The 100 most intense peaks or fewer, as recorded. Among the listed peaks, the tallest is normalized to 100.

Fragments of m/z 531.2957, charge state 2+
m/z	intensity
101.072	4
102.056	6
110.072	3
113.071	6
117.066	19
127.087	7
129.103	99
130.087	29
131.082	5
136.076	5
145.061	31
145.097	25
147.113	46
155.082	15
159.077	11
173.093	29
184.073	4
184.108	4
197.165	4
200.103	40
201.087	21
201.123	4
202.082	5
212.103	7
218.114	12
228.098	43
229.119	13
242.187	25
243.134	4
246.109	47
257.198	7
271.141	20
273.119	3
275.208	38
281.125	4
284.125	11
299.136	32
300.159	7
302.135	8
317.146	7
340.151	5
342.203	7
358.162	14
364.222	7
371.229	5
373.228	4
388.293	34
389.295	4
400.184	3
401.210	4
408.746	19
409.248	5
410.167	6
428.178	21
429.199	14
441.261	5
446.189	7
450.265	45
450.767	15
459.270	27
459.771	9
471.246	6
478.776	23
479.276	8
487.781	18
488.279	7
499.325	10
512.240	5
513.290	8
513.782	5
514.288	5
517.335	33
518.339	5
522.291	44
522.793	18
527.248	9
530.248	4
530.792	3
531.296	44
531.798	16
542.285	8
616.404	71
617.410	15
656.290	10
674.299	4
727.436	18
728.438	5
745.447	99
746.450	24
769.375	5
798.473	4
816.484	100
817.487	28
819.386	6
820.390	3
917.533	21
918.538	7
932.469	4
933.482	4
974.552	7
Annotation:
147.113  y1
275.208  y2
388.293  y3
517.335  y4
616.404  y5
745.447  y6
373.228  y6^2
816.484  y7
408.746  y7^2
917.533  y8
459.270  y8^2
974.552  y9
487.781  y9^2
145.061  b2
246.109  b3
317.146  b4
446.189  b5
674.299  b7
129.103  y1-18
130.087  y1-17
257.198  y2-18
499.325  y4-18
727.436  y6-18
364.222  y6-18^2
798.473  y7-18
450.265  y8-18^2
478.776  y9-18^2
228.098  b3-18
299.136  b4-18
428.178  b5-18
527.248  b6-18
656.290  b7-18
769.375  b8-18
117.066  a2
218.114  a3
522.291  prec-18^2
531.296  prec^2
131.082  internal GT-28
145.097  internal TA-28
155.082  internal TA-18
159.077  internal GT
173.093  internal TA
201.087  internal AE
201.123  internal EV-28
229.119  internal EV
242.187  internal LK
243.134  internal EL
284.125  internal TAE-18
302.135  internal TAE
340.151  internal EVE-18
342.203  internal VEL
358.162  internal EVE
371.229  internal ELK
429.199  internal AEVE
471.246  internal EVEL
102.056  imm(E)
389.295  y3 13C
409.248  y7^2 13C
450.767  y8-18^2 13C
459.771  y8^2 13C
479.276  y9-18^2 13C
488.279  y9^2 13C
518.339  y4 13C
522.793  prec-18^2 13C
531.798  prec^2 13C
617.410  y5 13C
728.438  y6-18 13C
746.450  y6 13C
817.487  y7 13C
918.538  y8 13C
ID: SGTAEVELKK
Confidence in the match: 99%
Not ruled out: none
Formula: C45H80N12O17
Error: +0.4 ppm
Explained intensity: 88%
Cleavages seen: 9 of 9
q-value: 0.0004
Observed mass: 1060.577 Da

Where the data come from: Species of origin: Homo sapiens. Recorded for this sample: material: brain tumor tissue; clinical group: meningioma. Digest: trypsin. The measurements used Q Exactive as the mass spectrometer and HCD for fragmentation.